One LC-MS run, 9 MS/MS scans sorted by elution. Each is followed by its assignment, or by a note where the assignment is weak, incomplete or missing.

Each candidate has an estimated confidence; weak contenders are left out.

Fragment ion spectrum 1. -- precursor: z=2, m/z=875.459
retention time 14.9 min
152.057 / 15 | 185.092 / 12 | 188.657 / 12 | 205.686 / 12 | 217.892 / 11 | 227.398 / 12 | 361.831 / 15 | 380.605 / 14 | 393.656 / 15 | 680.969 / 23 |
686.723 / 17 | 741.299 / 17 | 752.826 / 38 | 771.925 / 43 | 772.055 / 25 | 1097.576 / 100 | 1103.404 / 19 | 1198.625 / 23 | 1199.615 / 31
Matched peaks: {"1097.576": "y_11", "1198.625": "y_12 +T", "185.092": "b_2 +SP"}
Possible peptides:
* SPAGPAATPAQAQAASTPR | toss-up, 60%

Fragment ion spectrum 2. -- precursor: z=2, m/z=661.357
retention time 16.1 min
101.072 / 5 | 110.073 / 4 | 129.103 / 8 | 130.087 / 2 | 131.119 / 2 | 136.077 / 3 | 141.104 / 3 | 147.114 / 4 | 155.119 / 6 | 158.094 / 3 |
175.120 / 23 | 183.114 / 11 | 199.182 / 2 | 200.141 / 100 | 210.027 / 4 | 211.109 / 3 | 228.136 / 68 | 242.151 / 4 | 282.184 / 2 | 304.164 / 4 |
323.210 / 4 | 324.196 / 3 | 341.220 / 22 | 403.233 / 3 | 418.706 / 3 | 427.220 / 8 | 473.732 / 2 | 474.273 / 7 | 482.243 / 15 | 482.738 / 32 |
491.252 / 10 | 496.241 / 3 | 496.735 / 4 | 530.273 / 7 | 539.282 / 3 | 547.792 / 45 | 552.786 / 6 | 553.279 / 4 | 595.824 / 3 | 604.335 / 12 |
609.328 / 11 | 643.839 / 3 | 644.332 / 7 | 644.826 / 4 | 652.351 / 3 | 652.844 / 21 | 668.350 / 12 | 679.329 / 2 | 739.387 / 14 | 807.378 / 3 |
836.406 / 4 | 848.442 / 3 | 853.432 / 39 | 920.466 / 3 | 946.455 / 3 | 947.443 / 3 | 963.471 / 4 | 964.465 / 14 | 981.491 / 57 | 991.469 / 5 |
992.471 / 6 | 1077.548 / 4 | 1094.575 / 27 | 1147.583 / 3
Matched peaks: {"175.120": "y_1 +R", "304.164": "y_2 +E", "403.233": "y_3 +V", "474.273": "y_4 +A", "848.442": "b_8", "1147.583": "b_11 +AVE", "158.094": "y_1-NH3", "552.786": "y_10-NH3^2", "609.328": "y_11-NH3^2", "183.114": "b_2-H2O", "652.351": "precursor-H2O^2", "652.844": "precursor-NH3^2"}
Possible peptides:
* SIPFGMKSAVER | long shot, 35%
* NLIQNAYTVER isolated at M+1 | long shot, 10%

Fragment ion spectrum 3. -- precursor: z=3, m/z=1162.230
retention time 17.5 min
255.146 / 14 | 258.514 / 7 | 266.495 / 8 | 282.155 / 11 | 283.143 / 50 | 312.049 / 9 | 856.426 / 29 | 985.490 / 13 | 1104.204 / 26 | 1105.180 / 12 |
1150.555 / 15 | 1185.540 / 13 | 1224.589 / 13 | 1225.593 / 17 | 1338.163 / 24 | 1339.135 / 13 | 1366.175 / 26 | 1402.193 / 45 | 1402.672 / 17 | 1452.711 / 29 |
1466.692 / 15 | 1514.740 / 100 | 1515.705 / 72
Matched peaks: {"856.426": "y_9", "1185.540": "y_12 +EAE", "1452.711": "y_15 +PAV", "1224.589": "y_25^2", "1366.175": "y_28^2 +GPE", "1514.740": "y_31^2 +PEA", "1104.204": "y_34^3 +PGQ", "1150.555": "b_24^2", "255.146": "y_2-NH3", "283.143": "int(PGQ)"}
Possible peptides:
* SSPGQPEAGPEGAQERPSQAAPAVEAEGPGSSQAPR | toss-up, 60%

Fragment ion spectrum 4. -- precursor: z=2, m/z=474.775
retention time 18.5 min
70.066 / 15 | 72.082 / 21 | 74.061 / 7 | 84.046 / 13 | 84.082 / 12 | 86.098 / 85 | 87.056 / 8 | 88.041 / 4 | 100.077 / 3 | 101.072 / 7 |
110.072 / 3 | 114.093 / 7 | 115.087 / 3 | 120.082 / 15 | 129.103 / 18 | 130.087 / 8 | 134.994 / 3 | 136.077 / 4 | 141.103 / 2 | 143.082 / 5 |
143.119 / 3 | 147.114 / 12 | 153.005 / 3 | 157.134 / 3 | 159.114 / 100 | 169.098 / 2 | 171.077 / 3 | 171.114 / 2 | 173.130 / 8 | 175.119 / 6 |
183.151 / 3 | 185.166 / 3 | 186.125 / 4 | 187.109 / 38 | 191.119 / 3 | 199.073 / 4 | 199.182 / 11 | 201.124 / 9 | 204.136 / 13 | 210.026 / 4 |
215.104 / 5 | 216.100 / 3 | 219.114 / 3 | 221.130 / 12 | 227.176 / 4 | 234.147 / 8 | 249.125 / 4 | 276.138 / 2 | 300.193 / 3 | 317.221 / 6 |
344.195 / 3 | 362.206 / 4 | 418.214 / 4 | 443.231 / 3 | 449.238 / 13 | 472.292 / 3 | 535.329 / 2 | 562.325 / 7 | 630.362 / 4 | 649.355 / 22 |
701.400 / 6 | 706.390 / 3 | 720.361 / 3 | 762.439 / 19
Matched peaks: none made
Possible peptides: no confident match

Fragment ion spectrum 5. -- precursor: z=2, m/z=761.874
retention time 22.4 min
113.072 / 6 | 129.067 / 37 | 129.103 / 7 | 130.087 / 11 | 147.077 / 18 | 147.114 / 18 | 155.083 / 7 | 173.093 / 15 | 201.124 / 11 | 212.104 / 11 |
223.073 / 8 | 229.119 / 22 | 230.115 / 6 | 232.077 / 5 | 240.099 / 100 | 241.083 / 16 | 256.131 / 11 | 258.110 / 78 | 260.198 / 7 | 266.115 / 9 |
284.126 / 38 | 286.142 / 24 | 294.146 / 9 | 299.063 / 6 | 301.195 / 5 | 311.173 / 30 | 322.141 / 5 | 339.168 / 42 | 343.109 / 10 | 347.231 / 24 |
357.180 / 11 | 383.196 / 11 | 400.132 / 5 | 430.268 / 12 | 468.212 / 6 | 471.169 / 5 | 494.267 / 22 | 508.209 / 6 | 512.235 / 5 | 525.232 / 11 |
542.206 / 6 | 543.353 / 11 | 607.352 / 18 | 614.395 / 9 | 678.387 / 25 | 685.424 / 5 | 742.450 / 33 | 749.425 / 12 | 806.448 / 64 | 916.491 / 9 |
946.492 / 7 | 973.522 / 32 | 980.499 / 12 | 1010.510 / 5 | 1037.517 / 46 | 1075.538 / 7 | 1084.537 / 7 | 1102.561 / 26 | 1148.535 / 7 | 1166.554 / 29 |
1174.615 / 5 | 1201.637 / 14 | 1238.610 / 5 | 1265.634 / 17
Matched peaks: {"147.114": "y_1 +K", "980.499": "y_9", "1166.554": "y_11 +GE", "1265.634": "y_12 +V", "258.110": "b_2 +QE", "357.180": "b_3 +V", "129.103": "y_1-H2O", "130.087": "y_1-NH3", "240.099": "b_2-H2O", "241.083": "b_2-NH3", "339.168": "b_3-H2O", "525.232": "b_5-H2O", "230.115": "a_2", "286.142": "int(EVG)"}
Possible peptides:
* QEVGEASC[Carbamidomethyl]SSRKGK | long shot, 35%
* QVEGEASC[Carbamidomethyl]SSRKGK | long shot, 5%

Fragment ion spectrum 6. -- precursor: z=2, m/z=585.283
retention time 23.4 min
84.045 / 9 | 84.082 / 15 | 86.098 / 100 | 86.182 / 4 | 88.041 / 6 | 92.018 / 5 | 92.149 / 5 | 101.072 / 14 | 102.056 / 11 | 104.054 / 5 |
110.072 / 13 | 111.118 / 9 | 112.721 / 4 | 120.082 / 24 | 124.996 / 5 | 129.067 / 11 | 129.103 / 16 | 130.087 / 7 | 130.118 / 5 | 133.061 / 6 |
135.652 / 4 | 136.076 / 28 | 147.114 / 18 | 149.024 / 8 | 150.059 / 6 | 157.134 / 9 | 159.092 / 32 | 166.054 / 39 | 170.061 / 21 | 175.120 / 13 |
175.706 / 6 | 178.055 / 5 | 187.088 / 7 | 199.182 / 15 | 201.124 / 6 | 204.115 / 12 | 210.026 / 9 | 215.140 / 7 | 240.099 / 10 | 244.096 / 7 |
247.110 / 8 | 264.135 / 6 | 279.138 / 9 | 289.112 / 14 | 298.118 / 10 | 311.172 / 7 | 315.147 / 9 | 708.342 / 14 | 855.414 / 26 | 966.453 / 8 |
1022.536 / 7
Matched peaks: {"175.120": "y_1 +R", "708.342": "y_5", "855.414": "y_6 +F", "315.147": "b_2 +WQ", "966.453": "y_7-NH3", "298.118": "b_2-NH3", "84.045": "immonium Q-NH3", "101.072": "immonium Q", "120.082": "immonium F", "136.076": "immonium Y", "159.092": "immonium W"}
Possible peptides:
* WQFYQNQR | likely, 65%

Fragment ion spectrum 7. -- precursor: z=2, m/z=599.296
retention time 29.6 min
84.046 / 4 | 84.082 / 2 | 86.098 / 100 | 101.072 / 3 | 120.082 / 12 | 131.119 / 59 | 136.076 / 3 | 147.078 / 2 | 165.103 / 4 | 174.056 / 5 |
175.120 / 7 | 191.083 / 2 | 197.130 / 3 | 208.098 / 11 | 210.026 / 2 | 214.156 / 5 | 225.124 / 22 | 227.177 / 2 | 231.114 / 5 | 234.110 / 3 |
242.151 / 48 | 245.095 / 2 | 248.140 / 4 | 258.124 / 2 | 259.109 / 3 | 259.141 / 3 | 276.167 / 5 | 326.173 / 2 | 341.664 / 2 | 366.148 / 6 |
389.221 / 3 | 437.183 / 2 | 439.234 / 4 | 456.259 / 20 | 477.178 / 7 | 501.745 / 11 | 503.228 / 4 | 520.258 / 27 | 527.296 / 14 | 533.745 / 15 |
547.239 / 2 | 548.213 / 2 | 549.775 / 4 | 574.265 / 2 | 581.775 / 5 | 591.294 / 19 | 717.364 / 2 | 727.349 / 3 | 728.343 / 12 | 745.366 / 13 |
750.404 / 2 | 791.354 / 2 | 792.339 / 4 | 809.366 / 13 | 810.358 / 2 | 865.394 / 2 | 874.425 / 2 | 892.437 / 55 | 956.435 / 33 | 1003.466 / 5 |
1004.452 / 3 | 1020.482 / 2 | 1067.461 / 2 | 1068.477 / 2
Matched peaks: {"175.120": "y_1 +R", "437.183": "y_3 +M[Oxidation]D", "809.366": "y_6 +LMQ", "956.435": "y_7 +F", "242.151": "b_3 +LAG", "389.221": "b_4 +F", "548.213": "y_4-NH3", "745.366": "y_6-CH4SO", "791.354": "y_6-H2O", "792.339": "y_6-NH3", "892.437": "y_7-CH4SO", "1067.461": "y_9-NH3", "533.745": "y_9-H2O^2", "214.156": "a_3", "520.258": "int(FLMQ)", "84.046": "immonium Q-NH3", "86.098": "immonium L/I", "101.072": "immonium Q", "120.082": "immonium F"}
Possible peptides:
* LAGFLMQM[Oxidation]DR | very likely, 90%
Modified residues: oxidation on M8; Calculated mass: 1196.5682 Da; Backbone bonds with an ion: 4 of 9

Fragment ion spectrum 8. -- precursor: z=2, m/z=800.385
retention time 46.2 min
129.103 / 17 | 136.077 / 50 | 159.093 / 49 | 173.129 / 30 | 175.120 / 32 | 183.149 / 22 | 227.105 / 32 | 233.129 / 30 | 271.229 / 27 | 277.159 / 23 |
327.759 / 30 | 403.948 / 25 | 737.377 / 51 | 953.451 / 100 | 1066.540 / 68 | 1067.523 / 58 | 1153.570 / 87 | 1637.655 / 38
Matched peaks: {"175.120": "y_1 +R", "737.377": "y_5", "953.451": "y_7 +SE", "1066.540": "y_8 +L", "1153.570": "y_9 +S", "227.105": "int(PE)", "136.077": "immonium Y", "159.093": "immonium W"}
Possible peptides:
* YGPESLSEFTQWR | very likely, 90%
Modified residues: none; Calculated mass: 1598.7365 Da; Backbone bonds with an ion: 5 of 12

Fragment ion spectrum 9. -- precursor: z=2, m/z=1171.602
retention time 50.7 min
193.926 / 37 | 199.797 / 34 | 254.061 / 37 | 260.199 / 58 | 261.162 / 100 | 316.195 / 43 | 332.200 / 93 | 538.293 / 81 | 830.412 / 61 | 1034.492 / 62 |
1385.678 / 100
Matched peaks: {"260.199": "y_2 +IK", "538.293": "y_4 +YD", "1385.678": "y_12", "261.162": "b_2 +IF", "332.200": "b_3 +A"}
Possible peptides:
* IFAVGGQNGLGGLDNVEYYDIK | toss-up, 60%

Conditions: Cleavage enzyme: trypsin. For these measurements the instrument was Q Exactive.